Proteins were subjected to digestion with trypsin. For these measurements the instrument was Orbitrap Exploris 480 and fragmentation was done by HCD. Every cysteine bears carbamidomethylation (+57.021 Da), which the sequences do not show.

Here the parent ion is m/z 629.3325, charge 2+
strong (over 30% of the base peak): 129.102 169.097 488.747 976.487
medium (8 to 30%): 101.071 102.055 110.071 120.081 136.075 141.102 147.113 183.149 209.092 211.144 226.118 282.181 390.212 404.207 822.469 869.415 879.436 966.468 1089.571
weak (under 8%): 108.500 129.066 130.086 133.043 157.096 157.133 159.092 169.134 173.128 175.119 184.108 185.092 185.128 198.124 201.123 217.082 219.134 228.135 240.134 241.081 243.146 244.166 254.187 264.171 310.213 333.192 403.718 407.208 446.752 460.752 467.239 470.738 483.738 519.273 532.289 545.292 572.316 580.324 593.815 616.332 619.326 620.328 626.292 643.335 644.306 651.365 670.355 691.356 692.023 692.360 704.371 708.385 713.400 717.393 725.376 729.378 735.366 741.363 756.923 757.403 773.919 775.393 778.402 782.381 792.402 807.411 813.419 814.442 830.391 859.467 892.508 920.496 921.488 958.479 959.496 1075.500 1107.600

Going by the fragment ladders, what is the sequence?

Precursor m/z 629.3325, charge 2+, neutral mass 1256.650 Da.

y fragments, read from the C-terminus, starting with one water and one proton (19.018):
y1 147.113: +128.095 = K
y2 333.192: +186.079 = W
y3 519.273: +186.081 = W
y5 691.356: +172.083 = maybe A + T; order not shown
y6 792.402: +101.046 = T
y7 879.436: +87.034 = S
y8 976.487: +97.051 = P
y9 1089.571: +113.084 = L/I
Last y -> MH+ (whole peptide): 168.09 = maybe A + P; order not shown

b ladder from the N-terminus, baseline proton = 1.007:
b2 169.097: +168.090 = maybe A + P; order not shown
b3 282.181: +113.084 = L/I

Putting the steps together: [168.090 Da]LPST[172.083 Da]WWK. This is not a full sequence. L stands for leucine or isoleucine, which have the same mass.

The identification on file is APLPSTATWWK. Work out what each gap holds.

AP accounts for the 168.090 gap (calc. 168.090).
AT accounts for the 172.083 gap (calc. 172.085).
Peptide mass: 1256.655 Da (calculated).

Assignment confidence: firm
Explained peaks: y1 (147.11), y2 (333.19), y3 (519.27), y5 (691.36), y6 (792.40), y7 (879.44), y8 (976.49), y8(2+) (488.75), y9 (1089.57), y9(2+) (545.29), y10(2+) (593.82), b2 (169.10), b3 (282.18), y1-H2O (129.10), y1-NH3 (130.09), y8-H2O (958.48), b3-H2O (264.17), a2 (141.10), a3 (254.19), internal PSTATW (644.31), immonium W (159.09)